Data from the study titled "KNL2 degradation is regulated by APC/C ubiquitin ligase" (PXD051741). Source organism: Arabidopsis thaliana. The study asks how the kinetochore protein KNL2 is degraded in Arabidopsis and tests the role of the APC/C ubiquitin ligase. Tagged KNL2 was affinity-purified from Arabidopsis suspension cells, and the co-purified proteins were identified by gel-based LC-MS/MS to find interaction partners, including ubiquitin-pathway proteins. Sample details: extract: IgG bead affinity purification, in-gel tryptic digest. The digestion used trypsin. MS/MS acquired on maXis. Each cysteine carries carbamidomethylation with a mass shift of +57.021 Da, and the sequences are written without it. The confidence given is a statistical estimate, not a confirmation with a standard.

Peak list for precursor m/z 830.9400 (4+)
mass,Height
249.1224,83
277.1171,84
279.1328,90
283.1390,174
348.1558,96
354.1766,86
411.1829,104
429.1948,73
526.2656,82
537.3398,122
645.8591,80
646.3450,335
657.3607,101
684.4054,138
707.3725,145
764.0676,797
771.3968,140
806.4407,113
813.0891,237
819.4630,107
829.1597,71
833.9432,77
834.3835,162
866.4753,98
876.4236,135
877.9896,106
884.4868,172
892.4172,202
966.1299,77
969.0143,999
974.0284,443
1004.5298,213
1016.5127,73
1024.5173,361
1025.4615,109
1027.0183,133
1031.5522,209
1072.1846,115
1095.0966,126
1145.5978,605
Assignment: EFAPVINLFPGQAPSDM[Oxidation]TVAQRPEKPPVLR, 90%
PTMs: oxidation on M17
Elemental formula: C150H238N40O43S
Calculated mass: 3319.7387 Da
Precursor error: -2.4 ppm
Bond coverage: 9 of 29
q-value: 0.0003
Measured neutral mass: 3319.731 Da
Marked peaks:
a2 249.1224
b2 277.1171
internal-PGQ 283.1390
b3 348.1558
internal-PGQA 354.1766
b5-H2O 526.2656
internal-PVINL 537.3398
y17+++ 646.3450
b6 657.3607
internal-PVINLF 684.4054
y21+++ 764.0676
b7 771.3968
y22+++ 813.0891
y14++ 819.4630
b8-H2O 866.4753
b8 884.4868
y17++ 969.0143
y18++ 1004.5298
b9 1031.5522
y21++ 1145.5978